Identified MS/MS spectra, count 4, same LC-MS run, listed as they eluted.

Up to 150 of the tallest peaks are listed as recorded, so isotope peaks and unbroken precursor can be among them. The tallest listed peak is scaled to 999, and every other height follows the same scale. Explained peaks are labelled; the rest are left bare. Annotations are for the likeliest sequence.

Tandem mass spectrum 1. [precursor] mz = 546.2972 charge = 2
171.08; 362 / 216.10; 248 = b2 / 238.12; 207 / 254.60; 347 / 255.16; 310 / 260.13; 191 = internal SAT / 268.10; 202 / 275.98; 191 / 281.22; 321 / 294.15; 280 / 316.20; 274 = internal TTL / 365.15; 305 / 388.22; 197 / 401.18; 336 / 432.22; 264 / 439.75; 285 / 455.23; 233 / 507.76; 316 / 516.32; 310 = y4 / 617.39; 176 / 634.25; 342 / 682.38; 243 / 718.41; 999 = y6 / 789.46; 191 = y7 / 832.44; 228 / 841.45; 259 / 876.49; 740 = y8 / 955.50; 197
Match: TNSATTLLDR
Probability: 0.90
Not ruled out: none found
Precursor error: +16.5 ppm

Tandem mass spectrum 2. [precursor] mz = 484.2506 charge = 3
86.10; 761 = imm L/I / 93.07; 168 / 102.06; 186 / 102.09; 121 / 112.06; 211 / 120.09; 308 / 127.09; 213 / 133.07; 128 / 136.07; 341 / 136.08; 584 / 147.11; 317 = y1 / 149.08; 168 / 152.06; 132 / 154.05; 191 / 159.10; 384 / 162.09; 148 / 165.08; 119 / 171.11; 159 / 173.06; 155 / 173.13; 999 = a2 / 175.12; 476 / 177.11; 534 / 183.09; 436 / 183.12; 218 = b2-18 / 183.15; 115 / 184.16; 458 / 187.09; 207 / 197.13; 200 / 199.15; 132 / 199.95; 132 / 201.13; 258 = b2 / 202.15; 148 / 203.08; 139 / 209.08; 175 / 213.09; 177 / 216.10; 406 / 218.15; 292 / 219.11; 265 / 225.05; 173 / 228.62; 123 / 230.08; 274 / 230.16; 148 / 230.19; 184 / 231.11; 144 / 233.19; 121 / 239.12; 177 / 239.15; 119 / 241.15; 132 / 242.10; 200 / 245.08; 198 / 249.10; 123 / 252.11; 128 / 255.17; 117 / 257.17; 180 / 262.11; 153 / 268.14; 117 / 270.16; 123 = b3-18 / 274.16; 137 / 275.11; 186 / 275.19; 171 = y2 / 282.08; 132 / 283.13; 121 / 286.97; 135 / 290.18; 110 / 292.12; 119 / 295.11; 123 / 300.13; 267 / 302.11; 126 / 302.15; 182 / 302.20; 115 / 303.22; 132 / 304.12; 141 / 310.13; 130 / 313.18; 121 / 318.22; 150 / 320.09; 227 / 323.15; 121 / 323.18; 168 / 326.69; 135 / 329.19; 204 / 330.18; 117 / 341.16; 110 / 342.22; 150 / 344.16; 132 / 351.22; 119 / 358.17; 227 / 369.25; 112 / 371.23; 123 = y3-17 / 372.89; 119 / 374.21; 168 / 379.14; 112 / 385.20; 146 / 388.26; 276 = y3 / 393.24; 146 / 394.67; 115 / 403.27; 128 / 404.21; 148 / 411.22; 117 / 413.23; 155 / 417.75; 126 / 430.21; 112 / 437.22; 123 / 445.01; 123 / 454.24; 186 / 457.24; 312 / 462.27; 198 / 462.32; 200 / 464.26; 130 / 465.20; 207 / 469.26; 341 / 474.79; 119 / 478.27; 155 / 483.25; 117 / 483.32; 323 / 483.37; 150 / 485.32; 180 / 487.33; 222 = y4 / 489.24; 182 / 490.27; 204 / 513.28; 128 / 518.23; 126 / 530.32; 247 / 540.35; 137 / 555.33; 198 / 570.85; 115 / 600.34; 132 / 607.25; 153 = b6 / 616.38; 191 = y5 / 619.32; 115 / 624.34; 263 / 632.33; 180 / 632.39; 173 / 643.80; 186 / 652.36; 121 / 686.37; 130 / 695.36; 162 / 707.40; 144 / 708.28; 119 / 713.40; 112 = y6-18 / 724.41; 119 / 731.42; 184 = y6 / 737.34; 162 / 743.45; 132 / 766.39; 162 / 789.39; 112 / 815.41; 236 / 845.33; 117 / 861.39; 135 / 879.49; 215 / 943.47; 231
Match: SISM[Oxidation]GDIDEVIQK
Probability: 0.90
Not ruled out: none found
Precursor error: +19.2 ppm

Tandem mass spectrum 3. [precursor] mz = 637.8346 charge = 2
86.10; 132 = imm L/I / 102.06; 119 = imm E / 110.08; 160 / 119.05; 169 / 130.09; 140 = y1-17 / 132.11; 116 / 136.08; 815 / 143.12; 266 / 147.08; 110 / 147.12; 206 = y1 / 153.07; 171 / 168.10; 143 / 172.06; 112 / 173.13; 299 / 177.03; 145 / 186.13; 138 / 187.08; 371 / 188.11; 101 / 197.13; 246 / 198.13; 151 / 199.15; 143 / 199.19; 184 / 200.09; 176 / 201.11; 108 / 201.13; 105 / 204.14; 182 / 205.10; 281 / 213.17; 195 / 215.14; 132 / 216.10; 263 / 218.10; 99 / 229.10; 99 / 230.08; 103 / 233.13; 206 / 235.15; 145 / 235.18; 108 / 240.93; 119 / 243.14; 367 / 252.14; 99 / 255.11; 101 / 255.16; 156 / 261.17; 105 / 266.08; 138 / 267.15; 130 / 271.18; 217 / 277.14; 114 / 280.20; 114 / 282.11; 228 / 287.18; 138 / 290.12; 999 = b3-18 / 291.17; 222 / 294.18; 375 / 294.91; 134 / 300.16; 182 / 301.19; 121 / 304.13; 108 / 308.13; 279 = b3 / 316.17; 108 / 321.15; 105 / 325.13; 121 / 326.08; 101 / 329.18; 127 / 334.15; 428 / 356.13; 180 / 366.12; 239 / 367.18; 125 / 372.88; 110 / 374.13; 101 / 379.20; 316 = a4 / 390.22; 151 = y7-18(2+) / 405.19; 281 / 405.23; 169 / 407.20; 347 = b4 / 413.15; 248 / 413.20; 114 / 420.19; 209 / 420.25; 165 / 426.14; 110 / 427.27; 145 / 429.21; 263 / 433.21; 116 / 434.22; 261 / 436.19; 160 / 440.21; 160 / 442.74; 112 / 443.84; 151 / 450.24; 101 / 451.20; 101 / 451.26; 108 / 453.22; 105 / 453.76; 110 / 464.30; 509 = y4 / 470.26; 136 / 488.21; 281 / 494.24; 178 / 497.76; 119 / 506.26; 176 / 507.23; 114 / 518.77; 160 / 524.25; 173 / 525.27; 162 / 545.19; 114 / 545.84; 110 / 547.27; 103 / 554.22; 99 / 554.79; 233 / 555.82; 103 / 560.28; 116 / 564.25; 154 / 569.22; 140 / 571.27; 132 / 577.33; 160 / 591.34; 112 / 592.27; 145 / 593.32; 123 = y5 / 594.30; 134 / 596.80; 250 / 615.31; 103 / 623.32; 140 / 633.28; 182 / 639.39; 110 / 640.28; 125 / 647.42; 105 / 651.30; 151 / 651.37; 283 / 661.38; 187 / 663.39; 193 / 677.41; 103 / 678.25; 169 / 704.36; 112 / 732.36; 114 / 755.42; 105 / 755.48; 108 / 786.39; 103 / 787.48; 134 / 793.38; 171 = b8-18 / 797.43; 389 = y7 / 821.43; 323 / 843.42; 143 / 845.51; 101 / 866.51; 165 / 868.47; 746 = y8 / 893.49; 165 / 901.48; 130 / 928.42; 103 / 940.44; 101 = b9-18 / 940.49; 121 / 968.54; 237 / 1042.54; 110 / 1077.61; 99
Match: GSYVAFGEFGLK
Probability: 0.99
Not ruled out: none found
Precursor error: +16.0 ppm

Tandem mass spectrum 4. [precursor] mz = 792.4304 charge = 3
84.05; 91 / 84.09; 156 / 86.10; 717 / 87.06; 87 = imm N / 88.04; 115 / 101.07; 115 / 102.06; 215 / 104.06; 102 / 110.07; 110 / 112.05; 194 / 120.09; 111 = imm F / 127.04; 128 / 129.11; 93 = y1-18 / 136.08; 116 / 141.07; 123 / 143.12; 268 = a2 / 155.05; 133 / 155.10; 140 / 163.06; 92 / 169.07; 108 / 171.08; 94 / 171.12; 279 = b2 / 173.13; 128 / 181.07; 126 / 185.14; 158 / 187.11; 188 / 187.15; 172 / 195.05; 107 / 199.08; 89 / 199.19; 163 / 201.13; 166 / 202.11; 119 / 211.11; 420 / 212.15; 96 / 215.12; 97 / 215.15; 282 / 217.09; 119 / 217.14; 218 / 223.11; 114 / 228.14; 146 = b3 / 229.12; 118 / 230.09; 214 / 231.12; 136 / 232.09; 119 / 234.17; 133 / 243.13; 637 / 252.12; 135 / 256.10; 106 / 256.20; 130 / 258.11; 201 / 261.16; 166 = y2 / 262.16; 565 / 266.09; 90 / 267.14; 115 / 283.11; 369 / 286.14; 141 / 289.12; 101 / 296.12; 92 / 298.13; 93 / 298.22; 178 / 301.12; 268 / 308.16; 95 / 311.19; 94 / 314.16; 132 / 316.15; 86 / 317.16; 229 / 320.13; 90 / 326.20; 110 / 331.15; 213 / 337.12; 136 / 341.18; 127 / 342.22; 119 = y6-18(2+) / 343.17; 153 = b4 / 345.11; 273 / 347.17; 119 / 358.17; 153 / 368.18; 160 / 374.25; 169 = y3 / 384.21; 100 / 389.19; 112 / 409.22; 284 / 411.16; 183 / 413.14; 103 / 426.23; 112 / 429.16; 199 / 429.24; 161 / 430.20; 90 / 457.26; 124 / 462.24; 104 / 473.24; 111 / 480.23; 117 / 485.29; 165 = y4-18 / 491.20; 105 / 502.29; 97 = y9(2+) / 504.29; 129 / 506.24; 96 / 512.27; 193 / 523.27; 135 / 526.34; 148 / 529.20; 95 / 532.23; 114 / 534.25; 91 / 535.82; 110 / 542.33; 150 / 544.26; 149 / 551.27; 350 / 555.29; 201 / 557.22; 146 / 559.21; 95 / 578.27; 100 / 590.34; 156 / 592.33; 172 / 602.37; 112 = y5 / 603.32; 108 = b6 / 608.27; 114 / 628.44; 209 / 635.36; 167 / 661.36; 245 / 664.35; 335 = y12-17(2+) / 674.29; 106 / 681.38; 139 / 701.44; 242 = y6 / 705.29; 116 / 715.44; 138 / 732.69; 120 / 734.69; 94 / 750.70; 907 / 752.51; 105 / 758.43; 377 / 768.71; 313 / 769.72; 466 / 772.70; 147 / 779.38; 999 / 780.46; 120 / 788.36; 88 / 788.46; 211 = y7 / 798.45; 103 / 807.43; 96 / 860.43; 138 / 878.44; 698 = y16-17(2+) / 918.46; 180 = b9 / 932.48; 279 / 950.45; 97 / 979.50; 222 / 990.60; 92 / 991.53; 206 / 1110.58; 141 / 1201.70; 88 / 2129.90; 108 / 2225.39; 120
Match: GIGDFISEVILNNNTSVVEINK
Probability: 0.90
Not ruled out: none found
Precursor error: +13.2 ppm

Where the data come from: The study catalogues the global proteome of the saprophytic spirochete Leptospira biflexa serovar Patoc strain Patoc 1 (Paris). It compares the proteome with that of pathogenic Leptospira interrogans by orthology analysis. The runs are gel sections of SDS-PAGE lanes of L. biflexa protein samples. The sample: organism: Leptospira biflexa; strain: serovar Patoc strain Patoc 1 (Paris); fraction: gel section 9. Peptides were generated by digestion with trypsin. Mass spectrometer used: Q Exactive.